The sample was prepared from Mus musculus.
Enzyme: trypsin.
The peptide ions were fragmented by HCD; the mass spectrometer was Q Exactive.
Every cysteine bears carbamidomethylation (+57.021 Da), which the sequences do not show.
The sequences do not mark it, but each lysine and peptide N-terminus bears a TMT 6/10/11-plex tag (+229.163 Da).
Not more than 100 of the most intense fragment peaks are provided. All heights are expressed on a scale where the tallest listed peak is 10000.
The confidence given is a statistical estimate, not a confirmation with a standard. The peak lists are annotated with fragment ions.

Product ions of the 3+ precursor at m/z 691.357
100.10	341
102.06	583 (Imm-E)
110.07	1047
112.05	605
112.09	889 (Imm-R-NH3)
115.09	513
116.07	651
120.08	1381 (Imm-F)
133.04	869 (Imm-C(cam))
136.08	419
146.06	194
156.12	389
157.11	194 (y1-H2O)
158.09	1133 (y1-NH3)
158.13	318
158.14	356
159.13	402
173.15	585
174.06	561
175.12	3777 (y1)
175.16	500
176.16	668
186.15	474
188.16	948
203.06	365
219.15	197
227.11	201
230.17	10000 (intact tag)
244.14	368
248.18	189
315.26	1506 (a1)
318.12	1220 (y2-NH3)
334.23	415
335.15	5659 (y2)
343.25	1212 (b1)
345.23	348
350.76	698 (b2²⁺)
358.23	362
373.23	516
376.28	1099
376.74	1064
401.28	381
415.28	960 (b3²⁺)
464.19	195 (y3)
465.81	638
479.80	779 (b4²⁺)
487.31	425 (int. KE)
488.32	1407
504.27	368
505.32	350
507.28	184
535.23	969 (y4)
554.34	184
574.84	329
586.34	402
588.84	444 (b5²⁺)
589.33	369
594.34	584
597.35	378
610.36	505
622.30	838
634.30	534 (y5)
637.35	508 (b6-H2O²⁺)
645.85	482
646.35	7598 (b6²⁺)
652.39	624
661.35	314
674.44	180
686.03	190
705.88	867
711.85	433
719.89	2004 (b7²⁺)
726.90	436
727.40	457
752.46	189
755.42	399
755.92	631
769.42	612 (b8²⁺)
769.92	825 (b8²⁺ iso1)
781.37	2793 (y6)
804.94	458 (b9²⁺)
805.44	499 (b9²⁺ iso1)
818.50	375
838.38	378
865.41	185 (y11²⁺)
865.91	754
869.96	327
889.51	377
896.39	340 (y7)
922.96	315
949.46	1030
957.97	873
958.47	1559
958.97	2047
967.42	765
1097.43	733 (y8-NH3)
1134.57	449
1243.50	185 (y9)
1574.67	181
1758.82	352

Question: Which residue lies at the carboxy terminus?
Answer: That is arginine (R).

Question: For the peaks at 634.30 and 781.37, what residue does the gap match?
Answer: gap=147.07; residue=phenylalanine (F); residue mass=147.07

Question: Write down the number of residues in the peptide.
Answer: 12 residues long.

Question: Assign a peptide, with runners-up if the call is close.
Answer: IKEEW[Dioxidation]DFVAECR (prob. 0.90)